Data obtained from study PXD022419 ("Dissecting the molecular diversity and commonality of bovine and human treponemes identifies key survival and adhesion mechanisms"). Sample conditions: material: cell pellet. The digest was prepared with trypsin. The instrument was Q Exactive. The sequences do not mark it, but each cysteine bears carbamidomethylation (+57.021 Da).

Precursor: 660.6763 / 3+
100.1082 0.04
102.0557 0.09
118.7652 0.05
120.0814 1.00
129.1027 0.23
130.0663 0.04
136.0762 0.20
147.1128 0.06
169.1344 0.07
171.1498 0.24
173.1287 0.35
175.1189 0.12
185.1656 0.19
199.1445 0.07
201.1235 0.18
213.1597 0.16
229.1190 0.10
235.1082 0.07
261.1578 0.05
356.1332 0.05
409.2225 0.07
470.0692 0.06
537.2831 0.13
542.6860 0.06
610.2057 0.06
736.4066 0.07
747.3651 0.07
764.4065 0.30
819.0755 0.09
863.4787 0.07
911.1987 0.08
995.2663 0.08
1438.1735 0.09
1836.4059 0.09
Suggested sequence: VVIDDFDLAEVNLQSFR (90%)
PTMs: none
Chemical formula: C89H138N22O29
Error: +3.6 ppm
Matched intensity: 60%
Bonds covered: 6 of 16
Neutral mass: 1979.007 Da
Matched peaks:
102.0557	imm(E)
120.0814	imm(F)
171.1498	a2
175.1189	y1
185.1656	internal-VI-CO
199.1445	b2
201.1235	internal-ID-CO
213.1597	internal-VI
229.1190	internal-ID
235.1082	internal-SF
409.2225	y3
537.2831	y4
764.4065	y6
863.4787	y7